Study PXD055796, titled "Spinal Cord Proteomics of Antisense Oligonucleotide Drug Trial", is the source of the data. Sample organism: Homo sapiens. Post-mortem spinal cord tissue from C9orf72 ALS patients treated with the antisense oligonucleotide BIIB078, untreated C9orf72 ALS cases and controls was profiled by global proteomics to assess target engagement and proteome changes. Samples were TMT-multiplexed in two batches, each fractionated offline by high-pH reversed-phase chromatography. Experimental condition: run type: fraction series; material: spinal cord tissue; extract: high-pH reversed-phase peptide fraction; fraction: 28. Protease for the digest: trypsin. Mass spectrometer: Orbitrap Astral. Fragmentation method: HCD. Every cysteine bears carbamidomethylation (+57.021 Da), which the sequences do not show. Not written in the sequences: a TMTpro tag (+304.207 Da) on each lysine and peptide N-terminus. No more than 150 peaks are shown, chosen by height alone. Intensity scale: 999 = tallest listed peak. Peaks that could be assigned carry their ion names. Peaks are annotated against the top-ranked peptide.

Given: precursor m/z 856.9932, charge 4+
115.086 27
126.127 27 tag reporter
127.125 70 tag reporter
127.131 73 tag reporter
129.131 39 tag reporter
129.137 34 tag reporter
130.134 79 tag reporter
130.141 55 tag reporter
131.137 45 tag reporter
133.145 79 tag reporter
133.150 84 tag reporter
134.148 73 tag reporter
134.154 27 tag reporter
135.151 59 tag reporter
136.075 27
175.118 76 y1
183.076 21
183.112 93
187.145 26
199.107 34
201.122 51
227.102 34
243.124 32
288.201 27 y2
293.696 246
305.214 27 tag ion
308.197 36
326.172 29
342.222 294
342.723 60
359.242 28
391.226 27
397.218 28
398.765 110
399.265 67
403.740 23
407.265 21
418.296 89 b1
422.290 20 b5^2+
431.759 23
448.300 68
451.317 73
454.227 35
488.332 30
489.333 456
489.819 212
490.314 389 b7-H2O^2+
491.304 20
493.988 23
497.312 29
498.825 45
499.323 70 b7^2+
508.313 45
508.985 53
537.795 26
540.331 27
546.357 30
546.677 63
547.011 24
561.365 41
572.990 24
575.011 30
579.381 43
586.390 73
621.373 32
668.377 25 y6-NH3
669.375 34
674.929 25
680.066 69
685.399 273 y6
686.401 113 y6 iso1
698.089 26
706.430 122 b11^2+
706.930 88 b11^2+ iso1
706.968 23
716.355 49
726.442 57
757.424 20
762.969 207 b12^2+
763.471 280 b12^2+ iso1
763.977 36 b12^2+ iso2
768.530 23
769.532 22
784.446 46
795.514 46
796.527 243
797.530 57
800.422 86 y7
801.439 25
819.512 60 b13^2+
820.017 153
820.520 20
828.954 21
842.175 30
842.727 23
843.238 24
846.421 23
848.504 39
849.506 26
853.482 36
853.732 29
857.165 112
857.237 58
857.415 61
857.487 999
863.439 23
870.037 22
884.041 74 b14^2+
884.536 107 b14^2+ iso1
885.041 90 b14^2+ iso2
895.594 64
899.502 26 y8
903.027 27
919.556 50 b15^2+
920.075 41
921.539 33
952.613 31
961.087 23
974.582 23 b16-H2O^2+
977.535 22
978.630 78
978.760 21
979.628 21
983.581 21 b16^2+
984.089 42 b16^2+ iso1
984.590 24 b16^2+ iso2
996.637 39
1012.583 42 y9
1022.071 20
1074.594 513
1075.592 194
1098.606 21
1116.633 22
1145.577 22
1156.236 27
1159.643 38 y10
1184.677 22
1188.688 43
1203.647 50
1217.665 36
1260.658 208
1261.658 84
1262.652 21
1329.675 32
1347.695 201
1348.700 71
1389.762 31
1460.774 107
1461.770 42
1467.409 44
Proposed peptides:
1) IGLVRPGTALELLEAQAATGFIVDPVSNLR (confidence 0.90)
Chemical formula: C148[13C]7H259N39[15N]2O45; Precursor error: +0.7 ppm; Share of listed intensity explained: 30%; Bonds covered: 16 of 29; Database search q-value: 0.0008; Source protein: Desmoplakin (DSP, P15924); Protein positions: 2280-2309; Taxon: Homo sapiens; Observed mass: 3423.944 Da; Order not shown by the fragments: G2-R5, P6-G7, T8-E11, A17-G20, P25-N28
Probable co-eluting peptide: LAPPLVTLLSGEPEVQYVALR, 3+, precursor 857.17. Ions: 489.33 b2; 586.39 b3; 621.37 y5; 796.53 b5; 895.59 b6; 977.54 y8; 996.64 b7; 1074.59 y9; 1260.66 y11; 1460.77 y13